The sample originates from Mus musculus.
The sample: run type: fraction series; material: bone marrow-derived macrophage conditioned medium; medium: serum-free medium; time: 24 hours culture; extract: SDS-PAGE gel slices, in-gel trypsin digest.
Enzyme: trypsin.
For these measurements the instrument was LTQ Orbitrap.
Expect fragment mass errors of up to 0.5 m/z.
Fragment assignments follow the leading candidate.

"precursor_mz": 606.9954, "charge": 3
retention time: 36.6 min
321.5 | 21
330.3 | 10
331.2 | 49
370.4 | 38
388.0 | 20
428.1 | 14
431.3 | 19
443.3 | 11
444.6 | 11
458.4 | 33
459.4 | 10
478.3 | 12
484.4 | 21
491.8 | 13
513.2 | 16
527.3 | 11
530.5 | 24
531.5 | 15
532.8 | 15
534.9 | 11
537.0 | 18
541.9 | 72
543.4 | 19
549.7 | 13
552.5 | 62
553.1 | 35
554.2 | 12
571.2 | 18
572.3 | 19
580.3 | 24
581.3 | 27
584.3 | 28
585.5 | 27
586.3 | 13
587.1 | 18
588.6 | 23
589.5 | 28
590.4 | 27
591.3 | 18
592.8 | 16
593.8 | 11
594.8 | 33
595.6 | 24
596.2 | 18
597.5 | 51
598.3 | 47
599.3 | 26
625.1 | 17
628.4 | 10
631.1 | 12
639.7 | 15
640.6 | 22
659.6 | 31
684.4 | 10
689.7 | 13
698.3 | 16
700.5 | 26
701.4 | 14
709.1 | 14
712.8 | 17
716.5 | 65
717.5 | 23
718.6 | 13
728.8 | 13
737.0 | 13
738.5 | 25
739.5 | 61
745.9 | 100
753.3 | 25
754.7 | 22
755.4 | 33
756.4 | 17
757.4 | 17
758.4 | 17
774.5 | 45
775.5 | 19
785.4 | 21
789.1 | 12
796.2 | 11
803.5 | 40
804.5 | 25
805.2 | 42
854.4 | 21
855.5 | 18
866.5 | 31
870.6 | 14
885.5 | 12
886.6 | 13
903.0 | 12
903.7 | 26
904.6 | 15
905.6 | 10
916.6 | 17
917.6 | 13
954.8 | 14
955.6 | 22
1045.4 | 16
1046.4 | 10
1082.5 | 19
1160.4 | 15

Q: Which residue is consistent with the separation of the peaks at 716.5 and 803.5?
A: With a residue mass of 87.0, serine (S) matches the gap of 87.0.

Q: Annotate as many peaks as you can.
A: 431.3 = y3+ | 530.5 = y4+ | 774.5 = y6+ | 552.5 = y9++ | 709.1 = y12++ | 716.5 = b6+ | 803.5 = b7+ | 916.6 = b8+ | 659.6 = y11++ or y5+ | 717.5 = b6+ 13C | 775.5 = y6+ 13C | 804.5 = b7+ 13C

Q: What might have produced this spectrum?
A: VFRVVDSIEDEVQKR [0.99]